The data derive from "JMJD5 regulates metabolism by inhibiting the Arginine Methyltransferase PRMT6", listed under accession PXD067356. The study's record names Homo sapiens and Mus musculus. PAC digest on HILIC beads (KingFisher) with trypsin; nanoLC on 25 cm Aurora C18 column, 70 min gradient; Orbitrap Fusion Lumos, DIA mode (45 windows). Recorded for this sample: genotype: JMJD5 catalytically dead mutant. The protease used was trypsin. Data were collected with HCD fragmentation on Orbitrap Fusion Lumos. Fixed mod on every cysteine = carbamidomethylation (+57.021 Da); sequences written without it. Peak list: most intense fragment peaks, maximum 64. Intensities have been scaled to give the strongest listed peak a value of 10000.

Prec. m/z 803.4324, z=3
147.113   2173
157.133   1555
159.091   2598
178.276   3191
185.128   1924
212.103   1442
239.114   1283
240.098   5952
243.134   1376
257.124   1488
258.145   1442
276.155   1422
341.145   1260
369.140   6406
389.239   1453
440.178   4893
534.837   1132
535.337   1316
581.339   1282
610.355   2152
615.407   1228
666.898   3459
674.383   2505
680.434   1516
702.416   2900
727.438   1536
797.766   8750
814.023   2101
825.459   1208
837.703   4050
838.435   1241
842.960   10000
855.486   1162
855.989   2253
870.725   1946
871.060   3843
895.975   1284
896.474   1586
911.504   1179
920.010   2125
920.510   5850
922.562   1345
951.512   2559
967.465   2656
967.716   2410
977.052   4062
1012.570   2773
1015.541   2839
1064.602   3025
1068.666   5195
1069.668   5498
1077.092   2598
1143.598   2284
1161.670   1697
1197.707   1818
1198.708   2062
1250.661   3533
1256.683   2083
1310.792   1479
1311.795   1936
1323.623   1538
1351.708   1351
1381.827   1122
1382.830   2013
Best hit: QQEALEEQAALEPKLDLLLEK (99%)
Theoretical neutral mass: 2407.2846 Da
Error: -3.8 ppm
Intensity explained: 39%
Bond coverage: 11 of 20
Source protein: CDK5 regulatory subunit-associated protein 3 (CDK5RAP3, Q96JB5)
Location: 458-478
Order not shown by the fragments: E3-L5, E7-A9, P13-D16
Peak assignments:
147.113   2173 = y1
157.133   1555 = ?
159.091   2598 = ?
178.276   3191 = ?
185.128   1924 = ?
212.103   1442 = ?
239.114   1283 = b2-H2O
240.098   5952 = b2-NH3
243.134   1376 = ?
257.124   1488 = b2
258.145   1442 = y2-H2O
276.155   1422 = y2
341.145   1260 = ?
369.140   6406 = b3-NH3
389.239   1453 = y3
440.178   4893 = b4-NH3
534.837   1132 = y9++
535.337   1316 = y9++ iso1
581.339   1282 = ?
610.355   2152 = ?
615.407   1228 = y5
666.898   3459 = ?
674.383   2505 = ?
680.434   1516 = int. PKLDLL
702.416   2900 = ?
727.438   1536 = ?
797.766   8750 = precursor-NH3+++
814.023   2101 = ?
825.459   1208 = ?
837.703   4050 = ?
838.435   1241 = ?
842.960   10000 = ?
855.486   1162 = y15++
855.989   2253 = y15++ iso1
870.725   1946 = ?
871.060   3843 = ?
895.975   1284 = ?
896.474   1586 = ?
911.504   1179 = ?
920.010   2125 = y16++
920.510   5850 = ?
922.562   1345 = ?
951.512   2559 = ?
967.465   2656 = ?
967.716   2410 = ?
977.052   4062 = ?
1012.570   2773 = ?
1015.541   2839 = ?
1064.602   3025 = ?
1068.666   5195 = y9
1069.668   5498 = y9 iso1
1077.092   2598 = ?
1143.598   2284 = ?
1161.670   1697 = ?
1197.707   1818 = y10
1198.708   2062 = y10 iso1
1250.661   3533 = ?
1256.683   2083 = ?
1310.792   1479 = y11
1311.795   1936 = y11 iso1
1323.623   1538 = ?
1351.708   1351 = ?
1381.827   1122 = y12
1382.830   2013 = ?